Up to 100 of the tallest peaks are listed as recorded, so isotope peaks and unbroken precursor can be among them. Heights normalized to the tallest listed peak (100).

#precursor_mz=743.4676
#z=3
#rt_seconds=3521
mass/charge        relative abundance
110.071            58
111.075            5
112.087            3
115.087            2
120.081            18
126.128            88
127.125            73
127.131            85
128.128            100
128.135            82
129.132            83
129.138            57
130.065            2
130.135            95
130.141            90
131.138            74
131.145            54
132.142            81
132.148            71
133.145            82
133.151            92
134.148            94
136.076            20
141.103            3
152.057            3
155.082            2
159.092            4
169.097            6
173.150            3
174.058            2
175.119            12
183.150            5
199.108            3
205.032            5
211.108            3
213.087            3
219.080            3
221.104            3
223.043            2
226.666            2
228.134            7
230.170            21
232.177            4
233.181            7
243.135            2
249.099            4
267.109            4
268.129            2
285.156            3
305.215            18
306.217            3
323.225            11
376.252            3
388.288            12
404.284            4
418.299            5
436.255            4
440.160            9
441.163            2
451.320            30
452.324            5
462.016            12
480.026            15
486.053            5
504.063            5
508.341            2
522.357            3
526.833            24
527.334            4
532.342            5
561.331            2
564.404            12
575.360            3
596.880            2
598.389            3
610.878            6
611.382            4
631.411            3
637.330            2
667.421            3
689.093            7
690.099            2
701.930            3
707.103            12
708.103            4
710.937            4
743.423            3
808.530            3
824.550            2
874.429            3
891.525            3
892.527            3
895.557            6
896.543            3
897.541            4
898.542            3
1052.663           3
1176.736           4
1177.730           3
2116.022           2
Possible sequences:
#1 (tmtpro)-K(tmtpro)SIDPALSMLIK(tmtpro) 0.99
Chemical formula: C83[13C]21H181N17[15N]6O26S | Precursor error: +0.6 ppm | Explained intensity: 79% | Source protein: ESF1 homolog (ESF1, Q9H501) | Order not fixed by the main ion series: K1-S2, I3-D4, M9-L10
Peak assignments:
reporter ion: 126.128
reporter ion: 127.125
reporter ion: 127.131
reporter ion: 128.128
reporter ion: 128.135
reporter ion: 129.132
reporter ion: 129.138
reporter ion: 130.135
reporter ion: 130.141
reporter ion: 131.138
reporter ion: 131.145
reporter ion: 132.142
reporter ion: 132.148
reporter ion: 133.145
reporter ion: 133.151
reporter ion: 134.148
intact tag: 305.215
intact tag+i: 306.217
y1: 451.320
y1+i: 452.324
b4^2: 526.833
b4^2+i: 527.334
y2: 564.404
b5^2: 575.360
b6^2: 610.878
b6^2+i: 611.382
b7^2: 667.421
b8-H2O^2: 701.930
b8^2: 710.937
y4: 808.530
b2: 824.550
y5: 895.557
b4: 1052.663
y8: 1176.736
y8+i: 1177.730

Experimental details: organism=Homo sapiens. Recorded for this sample: strain: LNCaP; material: nuclear lysate. Proteins were proteolysed with trypsin. Fragment spectra were generated by HCD and measured on Orbitrap Exploris 480.